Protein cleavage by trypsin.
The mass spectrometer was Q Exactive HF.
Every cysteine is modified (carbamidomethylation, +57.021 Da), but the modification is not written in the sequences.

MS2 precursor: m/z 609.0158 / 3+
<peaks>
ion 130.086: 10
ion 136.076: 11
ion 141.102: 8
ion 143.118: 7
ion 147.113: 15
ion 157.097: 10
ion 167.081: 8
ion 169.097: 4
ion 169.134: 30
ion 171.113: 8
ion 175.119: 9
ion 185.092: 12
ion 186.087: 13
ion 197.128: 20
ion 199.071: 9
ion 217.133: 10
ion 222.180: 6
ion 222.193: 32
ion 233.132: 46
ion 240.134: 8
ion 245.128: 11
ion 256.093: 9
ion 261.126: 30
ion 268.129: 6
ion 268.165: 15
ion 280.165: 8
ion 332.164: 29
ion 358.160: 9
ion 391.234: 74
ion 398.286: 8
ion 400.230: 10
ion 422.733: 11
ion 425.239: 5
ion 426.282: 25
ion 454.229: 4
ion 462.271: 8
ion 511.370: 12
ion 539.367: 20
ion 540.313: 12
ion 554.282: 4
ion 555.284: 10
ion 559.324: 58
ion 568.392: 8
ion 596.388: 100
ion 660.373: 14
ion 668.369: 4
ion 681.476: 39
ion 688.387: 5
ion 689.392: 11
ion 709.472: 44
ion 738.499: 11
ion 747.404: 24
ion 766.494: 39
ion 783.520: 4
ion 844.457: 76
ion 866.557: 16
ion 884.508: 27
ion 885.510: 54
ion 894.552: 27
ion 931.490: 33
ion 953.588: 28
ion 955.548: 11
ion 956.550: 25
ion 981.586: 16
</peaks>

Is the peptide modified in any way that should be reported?
No.

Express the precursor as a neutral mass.
It is 1824.026 Da, since (m/z − 1.00728) × 3 gives that value.

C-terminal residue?
Lysine (K).

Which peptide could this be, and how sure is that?
RVGLIGLGQSPSTPAPFK
Estimated confidence: very high, 99%
Other contenders: none

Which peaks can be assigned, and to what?
b6: 596.388
y8: 844.457
y3: 391.234
y5: 559.324
b7: 709.472
a7: 681.476
b8: 766.494
y9: 931.490
a10: 953.588
b9: 894.552
b4: 426.282
y7: 747.404
b5: 539.367
a9: 866.557
b10: 981.586
y1: 147.113
y6: 660.373
int(GQ): 186.087
a5: 511.370
int(SP): 185.092
a8: 738.499
int(PF): 245.128
y8(2+): 422.733
int(PF-CO): 217.133
y1-NH3: 130.086
int(VG): 157.097
a4: 398.286
int(PA-CO): 141.102
int(GL): 171.113
y5(2+): 280.165
a6: 568.392
y4: 462.271
int(SP-H2O): 167.081
int(GL-CO): 143.118
int(PSTPA): 454.229
int(PA): 169.097

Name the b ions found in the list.
b4, b5, b6, b7, b8, b9 and b10.

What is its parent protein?
Cytosol aminopeptidase domain-containing protein (KK1_024504, A0A151SFR0), residues 142 to 159.